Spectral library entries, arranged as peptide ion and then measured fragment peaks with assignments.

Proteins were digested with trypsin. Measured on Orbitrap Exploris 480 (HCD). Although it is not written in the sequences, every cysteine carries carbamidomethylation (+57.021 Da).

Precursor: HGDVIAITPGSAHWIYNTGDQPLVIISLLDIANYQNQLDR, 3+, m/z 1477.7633
110.071 27 immonium H
175.119 46 y1
310.114 26 b3
409.183 52 b4
412.951 70
494.272 21 a5
522.265 55 b5
593.304 70 b6
628.823 20 b13++
706.390 69 b7
773.393 20 y6
789.424 26 b8-H2O
807.438 56 b8
936.457 16 y7
1050.490 57 y8
1053.503 16 b20++
1109.011 19 b21-NH3++
1117.530 22 b21++
1118.036 64
1121.537 48 y9
1122.535 49 y9 isotope
1223.104 36
1234.619 47 y10
1258.645 29
1259.131 22
1272.141 20 b24++
1272.642 55 b24++ isotope
1273.135 100 b24++ 2nd isotope
1328.672 34 b25++
1329.686 67
1349.647 47 y11
1350.656 54 y11 isotope
1385.717 21
1386.226 45
1420.744 27
1429.728 31 y25-H2O++
1434.762 39
1443.732 17
1462.730 38 y12
1463.736 52 y12 isotope
1473.425 18
1479.742 36
1542.822 24
1556.797 18
1576.810 35
1600.343 32
1662.844 41 y14
1663.834 52 y14 isotope
1665.863 16
1693.385 17
1775.925 18 y15
1776.925 44
1778.909 16
1813.936 18
1849.891 36
1864.964 19
1889.015 16 y16
1890.014 46
1894.439 16
2200.214 18
2446.502 21
3564.877 16
3566.926 16
3639.708 26
Confidence: 0.99

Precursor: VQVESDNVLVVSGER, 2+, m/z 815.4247
110.071 5
115.086 2
117.102 24
120.081 3
129.102 4
130.514 2
133.043 4
136.075 3
144.852 2
155.861 3
175.119 8 y1
183.113 4
194.081 2
200.139 10 a2
201.124 4 internal VE-CO
203.102 3
211.107 22 b2-NH3
226.119 2
228.134 100 b2
229.118 6 internal VE
246.127 3
257.124 2
263.139 8
316.150 2 internal VES
327.202 19 b3
340.150 2
357.176 5 internal QVE
361.182 6 y3
416.176 2 internal SDNV
448.214 26 y4
456.246 5 b4
527.210 3
545.220 3
547.283 32 y5
627.260 2
628.333 2
644.289 3
646.351 25 y6
658.305 2 b6
737.313 2
740.346 2
753.388 2
755.321 6 b7-NH3
756.885 8 y14-H2O++
759.435 41 y7
769.415 3
772.347 3 b7
853.404 2 b8-H2O
854.391 2 b8-NH3
858.503 11 y8
868.402 2
871.414 5 b8
955.514 2 y9-NH3
972.546 18 y9
1087.571 19 y10
1157.584 3 y11-NH3
1174.604 52 y11
1285.636 7 y12-H2O
1303.647 60 y12
1356.625 2
1384.700 3 y13-H2O
1385.691 3 y13-NH3
1402.716 76 y13
1513.751 4 y14-NH3
Confidence: 0.99

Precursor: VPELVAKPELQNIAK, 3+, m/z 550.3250
129.102 83 y1-H2O
130.086 14 y1-NH3
147.113 20 y1
169.133 18 a2
185.165 6 internal LV-CO
197.128 14 b2
199.107 45 internal PE-CO
200.139 32 y2-H2O
213.160 5 internal LV
215.139 11 internal EL-CO
218.150 20 y2
227.102 65 internal PE
243.134 16 internal EL
284.196 4 internal LVA
299.208 3 internal VAK
324.191 5 internal ELV-H2O
326.171 9 b3
331.234 3 y3
340.186 38 internal PEL
342.202 8 internal ELV
356.193 3 internal LQN
411.222 4
411.260 10 a4
413.238 4 internal ELVA
439.254 14 b4
445.276 4 y4
456.760 39 y8++
468.244 4 internal PELQ
482.296 5
510.291 6 internal PELVA
511.298 7
517.302 80 y14+++
520.808 11 y9++
553.314 4
556.326 10 y10++
573.334 7 y5
582.286 8 internal PELQN
601.824 7
605.861 21 y11++
610.337 9
638.388 6 internal PELVAK
662.402 52 y12++
667.378 4
678.345 3
686.419 11 y6
695.373 8 internal PELQNI
717.918 6 y13-H2O++
726.924 37 y13++
766.414 4
775.450 20 y14++
781.418 3
815.462 9 y7
880.502 3
894.501 5 y8-H2O
912.513 100 y8
993.570 4
1040.606 11 y9
1094.620 3 y10-NH3
1105.619 3
1111.646 18 y10
1122.621 3
1210.711 5 y11
1219.663 3
1220.672 3
Confidence: 0.99

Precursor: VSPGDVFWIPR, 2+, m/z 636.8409
136.062 19
136.075 11
147.113 9
155.081 18 internal PG
157.096 10
157.483 8
159.092 21 immonium W
159.113 24 a2
187.108 32 b2
212.103 10
255.145 12 y2-NH3
255.553 7
270.108 69 internal PGD
272.171 40 y2
341.182 32 b4
347.757 8
350.781 9
357.141 10 internal SPGD
369.177 44 internal PGDV
385.256 24 y3
399.392 9
418.767 8
543.789 78 y9++
562.530 9
571.334 58 y4
718.403 100 y5
802.462 16
817.472 35 y6
932.499 41 y7
989.520 93 y8
1086.572 47 y9
1233.273 9
Confidence: 0.99

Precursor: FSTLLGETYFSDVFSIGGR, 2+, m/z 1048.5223
120.081 13 immonium F
136.075 2 immonium Y
169.133 2
170.528 3
170.639 2
175.119 4 y1
187.144 6 internal TL-CO
189.102 2
197.128 2 internal TL-H2O
199.180 3 internal LL-CO
207.112 2 a2
215.139 7 internal TL
217.097 5 b2-H2O
227.175 5 internal LL
232.140 3 y2
235.107 5 b2
261.159 3
284.160 10 internal STL-H2O
289.161 22 y3
300.134 11
300.155 3 internal LGE
302.170 6 internal STL
310.212 2 internal TLL-H2O
318.144 43 b3-H2O
328.222 2 internal TLL
336.155 14 b3
385.219 3 y4-NH3
386.205 2
397.244 3
402.245 6 y4
403.232 5
404.215 3
413.214 4
415.254 6 internal STLL
421.243 10 a4
431.228 19 b4-H2O
449.238 10 b4
488.250 2
489.276 13 y5
517.300 3
526.301 3
534.327 7 a5
544.312 4 b5-H2O
562.322 3 b5
583.316 2
601.331 2 b6-H2O
636.346 13 y6
712.366 2
730.376 2 b7-H2O
735.414 20 y7
831.423 3 b8-H2O
850.440 9 y8
937.472 25 y9
1084.540 37 y10
1247.603 35 y11
1330.638 2 y12-H2O
1348.650 45 y12
1459.679 3 y13-H2O
1477.693 19 y13
1516.703 8 y14-H2O
1534.714 100 y14
1629.790 2 y15-H2O
1647.798 31 y15
1760.885 3 y16
Confidence: 0.99

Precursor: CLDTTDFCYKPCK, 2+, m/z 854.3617
129.102 8 y1-H2O
130.086 2 y1-NH3
133.043 19 a1
136.075 2 immonium Y
147.112 4 y1
155.118 7
161.038 3
183.112 7
201.105 3
217.082 4 internal DT
229.100 8
230.095 3 internal PC-CO
246.127 100 a2
257.095 3
258.090 11 internal PC
274.122 27 b2
292.165 6 internal YK
296.106 3 internal CY-CO
300.118 2
307.143 11 y2
308.106 3 internal FC
324.100 4 internal CY
371.138 2 b3-H2O
372.121 3
386.184 4 y3-H2O
389.148 30 b3
404.195 57 y3
423.132 6 internal DFC
433.154 3 internal DTTD
452.195 6 internal CYK
471.169 2 internal FCY
472.184 4 b4-H2O
490.195 7 b4
495.187 3
514.279 2 y4-H2O
524.181 3 internal TDFC
532.290 16 y4
555.222 2
556.206 2
573.232 3 b5-H2O
580.224 3
586.197 2 internal DFCY
660.292 3 y10++
687.242 3
688.258 4 b6-H2O
695.354 8 y5
706.270 4 b6
717.804 5 y11++
722.242 2
740.252 3
774.348 2 y12++
815.337 2
835.327 3 b7-H2O
836.343 2
845.354 5 precursor-H2O++
885.302 2
903.317 3
1002.452 19 y7
1117.478 20 y8
1218.526 20 y9
1301.568 2 y10-H2O
1319.573 18 y10
1416.587 5 y11-H2O
1434.600 36 y11
Confidence: 0.99